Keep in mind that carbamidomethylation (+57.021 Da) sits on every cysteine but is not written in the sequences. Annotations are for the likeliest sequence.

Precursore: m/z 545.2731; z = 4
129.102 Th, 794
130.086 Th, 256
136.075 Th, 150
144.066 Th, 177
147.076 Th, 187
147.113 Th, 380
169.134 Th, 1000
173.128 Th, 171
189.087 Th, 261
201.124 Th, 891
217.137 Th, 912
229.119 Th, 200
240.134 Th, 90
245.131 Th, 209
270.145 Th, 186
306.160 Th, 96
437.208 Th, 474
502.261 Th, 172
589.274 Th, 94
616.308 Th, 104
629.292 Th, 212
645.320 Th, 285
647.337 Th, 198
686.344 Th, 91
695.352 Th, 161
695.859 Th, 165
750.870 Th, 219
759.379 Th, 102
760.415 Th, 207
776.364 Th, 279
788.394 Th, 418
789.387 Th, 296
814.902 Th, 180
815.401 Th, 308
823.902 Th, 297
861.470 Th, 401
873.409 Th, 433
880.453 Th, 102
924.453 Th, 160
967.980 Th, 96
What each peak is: 147.11 = y1, 788.39 = y7, 502.26 = y9^2, 695.35 = y12^2, 759.38 = y13^2, 823.90 = y14^2, 880.45 = y15^2, 616.31 = y16^3, 645.32 = y17^3, 245.13 = b2, 789.39 = b7, 129.10 = y1-H2O, 130.09 = y1-NH3, 686.34 = y12-H2O^2, 750.87 = y13-NH3^2, 814.90 = y14-H2O^2, 217.14 = a2, 173.13 = int. SI-CO, 201.12 = int. SI, 695.86 = y12^2 isotope, 815.40 = y14-H2O^2 isotope
Hits:
- IMSSIEQKEESKGNEQNVK [0.99]
Modifications: none; Molecular formula: C89H152N26O35S; Calculated monoisotopic mass: 2177.0634 Da; Precursor error: -0.1 ppm; Matched intensity: 57%; Cleavages seen: 9 of 18; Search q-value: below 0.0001; Stretches of unproven order: I1-M2, K8-E10, S11-K12, G13-V18

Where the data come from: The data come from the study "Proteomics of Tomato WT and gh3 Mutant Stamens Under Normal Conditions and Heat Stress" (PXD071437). Material from Solanum lycopersicum was analysed. Conditions of this sample: strain: Micro-Tom; material: stamens from 10 mm floral buds. Proteolytic enzyme: trypsin. Analysis was carried out on Q Exactive.